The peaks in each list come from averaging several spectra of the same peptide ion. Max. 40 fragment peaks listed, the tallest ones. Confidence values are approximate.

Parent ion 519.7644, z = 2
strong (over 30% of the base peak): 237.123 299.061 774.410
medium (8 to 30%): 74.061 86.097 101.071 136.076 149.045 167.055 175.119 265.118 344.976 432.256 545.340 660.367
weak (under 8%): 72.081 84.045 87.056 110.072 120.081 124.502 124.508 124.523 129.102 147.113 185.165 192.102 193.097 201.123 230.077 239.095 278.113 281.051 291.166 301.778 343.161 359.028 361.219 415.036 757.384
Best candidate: TYNDLASVR
Probability: 99%
Competing matches: none found
Monoisotopic mass: 1037.5142 Da; Intensity explained: 67%; Cleavages seen: 6 of 8; Protein: Glutamate-1-semialdehyde 2,1-aminomutase (hemL, P23893); Protein positions: 180-188; Protein's organism: Escherichia coli; Stretches of unproven order: T1-Y2, S7-V8
Peak identities:
72.081: V immonium
74.061: a1
86.097: L/I immonium
87.056: N immonium
136.076: Y immonium
175.119: y1
230.077: int(ND)
237.123: a2
265.118: b2
278.113: int(YN)
343.161: int(NDL)
361.219: y3
432.256: y4
545.340: y5
660.367: y6
757.384: y7-17
774.410: y7

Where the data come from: Sample organism: Escherichia coli. Fragmentation: HCD.